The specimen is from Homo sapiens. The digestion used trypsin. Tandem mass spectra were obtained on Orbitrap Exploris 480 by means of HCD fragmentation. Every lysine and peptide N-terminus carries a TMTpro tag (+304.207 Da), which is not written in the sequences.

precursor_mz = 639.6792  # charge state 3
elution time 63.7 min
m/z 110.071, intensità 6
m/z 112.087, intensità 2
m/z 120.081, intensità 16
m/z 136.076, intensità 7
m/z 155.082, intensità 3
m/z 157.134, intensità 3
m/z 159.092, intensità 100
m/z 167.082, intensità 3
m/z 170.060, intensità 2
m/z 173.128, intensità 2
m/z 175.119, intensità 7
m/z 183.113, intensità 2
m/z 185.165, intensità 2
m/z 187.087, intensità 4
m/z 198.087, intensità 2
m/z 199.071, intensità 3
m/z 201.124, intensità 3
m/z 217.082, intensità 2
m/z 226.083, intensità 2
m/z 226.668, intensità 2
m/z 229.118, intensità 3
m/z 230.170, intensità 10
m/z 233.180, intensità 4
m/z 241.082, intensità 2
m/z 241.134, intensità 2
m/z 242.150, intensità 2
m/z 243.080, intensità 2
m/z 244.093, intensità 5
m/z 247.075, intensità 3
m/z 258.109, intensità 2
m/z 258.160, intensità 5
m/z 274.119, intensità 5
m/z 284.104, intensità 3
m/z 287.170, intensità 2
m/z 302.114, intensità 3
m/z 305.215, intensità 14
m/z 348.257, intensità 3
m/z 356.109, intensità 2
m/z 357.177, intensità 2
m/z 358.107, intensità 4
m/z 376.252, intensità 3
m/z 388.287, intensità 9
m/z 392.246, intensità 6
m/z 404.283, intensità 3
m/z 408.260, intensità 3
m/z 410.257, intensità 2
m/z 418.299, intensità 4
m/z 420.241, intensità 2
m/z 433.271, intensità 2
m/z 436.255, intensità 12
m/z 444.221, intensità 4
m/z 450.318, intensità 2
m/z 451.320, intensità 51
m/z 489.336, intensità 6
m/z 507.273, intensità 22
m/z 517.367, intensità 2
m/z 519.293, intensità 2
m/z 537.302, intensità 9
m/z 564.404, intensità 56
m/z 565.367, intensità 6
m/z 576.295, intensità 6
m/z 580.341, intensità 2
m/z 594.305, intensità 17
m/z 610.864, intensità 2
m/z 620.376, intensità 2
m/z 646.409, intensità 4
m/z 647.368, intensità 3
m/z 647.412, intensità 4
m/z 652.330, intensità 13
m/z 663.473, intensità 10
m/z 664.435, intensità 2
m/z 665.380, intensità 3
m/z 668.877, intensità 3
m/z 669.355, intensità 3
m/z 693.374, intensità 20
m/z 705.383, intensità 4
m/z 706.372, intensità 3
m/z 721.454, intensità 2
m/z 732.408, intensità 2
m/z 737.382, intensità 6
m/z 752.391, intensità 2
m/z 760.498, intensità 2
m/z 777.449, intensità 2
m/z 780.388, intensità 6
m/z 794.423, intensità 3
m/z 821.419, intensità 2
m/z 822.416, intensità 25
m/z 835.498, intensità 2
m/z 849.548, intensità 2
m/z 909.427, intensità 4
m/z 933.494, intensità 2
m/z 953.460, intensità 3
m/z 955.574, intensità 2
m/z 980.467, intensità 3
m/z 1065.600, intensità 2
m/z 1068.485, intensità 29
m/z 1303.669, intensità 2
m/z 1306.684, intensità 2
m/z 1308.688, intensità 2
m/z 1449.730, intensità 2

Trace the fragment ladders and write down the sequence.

Precursor record: m/z 639.6792 | charge 3+ | neutral mass 1916.016 Da.

y series read C-terminus first; origin at water plus a proton (19.018):
y1 451.320: +432.302 = K(+304.21)
y2 564.404: +113.084 = L/I
y3 663.473: +99.069 = V
y4 849.548: +186.075 = W
From the final y ion to the whole peptide (MH+): 1067.48 = unidentified residues

Start at 1.007 (a proton) and follow the b series from the N-terminus:
b1 392.246: +391.239 = S with the terminal +304.21
b2 507.273: +115.027 = a mass that would fit D
b3 594.305: +87.032 = S
b4 693.374: +99.069 = V
b5 822.416: +129.042 = E
b6 953.460: +131.044 = M
b7 1068.485: +115.025 = D

What the steps support is S[115.027]SVEMDWVLK; they leave the rest open. Read L as L or I.

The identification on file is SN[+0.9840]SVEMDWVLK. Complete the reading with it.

115.027 Da is N[+0.9840], whose residues add up to 115.027.
The peptide's calculated mass is 1916.021 Da.

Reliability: 0.99
Matched peaks: y1 at 451.32, y2 at 564.40, y3 at 663.47, y4 at 849.55, b1 at 392.25, b2 at 507.27, b3 at 594.31, b4 at 693.37, b5 at 822.42, b6 at 953.46, b7 at 1068.49, b3-H2O at 576.30, a4 at 665.38, a5 at 794.42, internal-VE-CO at 201.12, internal-VE at 229.12, internal-MD at 247.08, internal-DW-CO at 274.12, internal-DW at 302.11, imm(W) at 159.09, whole tag at 305.22